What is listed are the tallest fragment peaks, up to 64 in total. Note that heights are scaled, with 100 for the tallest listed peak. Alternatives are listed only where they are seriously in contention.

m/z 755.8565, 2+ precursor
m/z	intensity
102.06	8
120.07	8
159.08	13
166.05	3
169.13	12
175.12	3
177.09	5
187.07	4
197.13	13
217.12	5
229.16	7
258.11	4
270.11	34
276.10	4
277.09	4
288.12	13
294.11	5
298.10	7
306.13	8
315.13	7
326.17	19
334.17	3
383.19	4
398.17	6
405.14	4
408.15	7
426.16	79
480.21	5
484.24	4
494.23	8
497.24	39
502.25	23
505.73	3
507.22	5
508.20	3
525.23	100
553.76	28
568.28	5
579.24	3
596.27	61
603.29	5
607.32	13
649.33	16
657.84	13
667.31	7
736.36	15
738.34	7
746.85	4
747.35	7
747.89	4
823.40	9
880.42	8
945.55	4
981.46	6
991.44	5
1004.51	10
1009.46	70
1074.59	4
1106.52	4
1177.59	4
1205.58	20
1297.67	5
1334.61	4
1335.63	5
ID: LNEHLESGEPVEGT (prob. 99%)
Modifications: none
Chemical formula: C63H99N17O26
Monoisotopic mass: 1509.6947 Da
Precursor mass error: +2.5 ppm
Share of listed intensity explained: 38%
Bonds covered: 10 of 13
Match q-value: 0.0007
Source protein: 4-hydroxy-3-methylbut-2-enyl diphosphate reductase (ispH, A0A1M6HHQ0)
Neutral mass: 1509.698 Da
Residues the ladder does not order: L1-H4
Fragment matches:
* 120.07 = y1
* 177.09 = y2
* 306.13 = y3
* 502.25 = y5
* 494.23 = b4
* 607.32 = b5
* 736.36 = b6
* 823.40 = b7
* 880.42 = b8
* 1009.46 = b9
* 1106.52 = b10
* 553.76 = b10++
* 1205.58 = b11
* 603.29 = b11++
* 102.06 = y1-H2O
* 159.08 = y2-H2O
* 288.12 = y3-H2O
* 484.24 = y5-H2O
* 991.44 = b9-H2O
* 981.46 = a9
* 1177.59 = a11
* 746.85 = precursor-H2O++
* 747.35 = precursor-NH3++
* 326.17 = internal-EPV
* 383.19 = internal-GEPV

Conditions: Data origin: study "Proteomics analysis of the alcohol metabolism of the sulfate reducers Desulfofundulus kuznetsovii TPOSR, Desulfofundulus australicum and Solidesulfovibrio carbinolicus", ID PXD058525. The sample: organism: Desulfofundulus kuznetsovii; strain: TPOSR; material: cells; genotype: wild type; treatment: electron donor: butanol; dose: 5 mM; medium: sulfate basal medium with cobalt and vitamin B12; time: mid-exponential phase; setting: 55 °C. Digestion was done with trypsin. Run on Orbitrap Exploris 480, fragmented with HCD.